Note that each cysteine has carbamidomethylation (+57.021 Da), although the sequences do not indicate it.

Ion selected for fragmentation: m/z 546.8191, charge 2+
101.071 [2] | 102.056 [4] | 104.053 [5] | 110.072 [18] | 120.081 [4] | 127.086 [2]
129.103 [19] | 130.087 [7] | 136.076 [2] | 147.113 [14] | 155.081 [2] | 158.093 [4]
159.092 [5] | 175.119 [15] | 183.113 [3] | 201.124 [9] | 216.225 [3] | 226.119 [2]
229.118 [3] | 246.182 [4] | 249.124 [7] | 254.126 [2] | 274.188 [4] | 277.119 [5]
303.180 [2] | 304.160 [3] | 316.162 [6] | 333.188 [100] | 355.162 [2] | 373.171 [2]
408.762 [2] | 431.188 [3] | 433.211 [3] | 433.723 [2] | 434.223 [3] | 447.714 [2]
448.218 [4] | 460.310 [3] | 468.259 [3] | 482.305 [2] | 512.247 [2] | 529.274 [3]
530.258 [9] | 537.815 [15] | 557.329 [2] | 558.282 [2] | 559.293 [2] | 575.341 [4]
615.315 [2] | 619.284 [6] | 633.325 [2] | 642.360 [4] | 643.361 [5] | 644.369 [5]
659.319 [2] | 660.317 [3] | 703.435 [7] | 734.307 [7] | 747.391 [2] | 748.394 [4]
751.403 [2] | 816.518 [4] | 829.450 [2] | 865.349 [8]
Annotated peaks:
102.056 a(1)
120.081 F immonium
129.103 y(1)-H2O
130.087 y(1)-NH3
147.113 y(1)
246.182 y(2)
249.124 a(2)
277.119 b(2)
408.762 y(7)++
460.310 y(4)
537.815 parent-H2O++
557.329 y(5)-H2O
575.341 y(5)
615.315 b(5)-H2O
633.325 b(5)
703.435 y(6)
816.518 y(7)
829.450 b(7)-H2O
Hits:
  EFIKDTLVK | high, 99%
Molecular formula: C51H85N11O15; Calculated monoisotopic mass: 1091.6227 Da; Share of listed intensity explained: 27%; Bonds covered: 6 of 8; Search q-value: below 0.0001; Organism: Mus musculus; Neutral mass: 1091.624 Da

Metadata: This one is from Mus musculus. The sample: genotype: wild type; health: healthy. Proteolytic enzyme: trypsin. Acquisition: HCD on Q Exactive HF-X.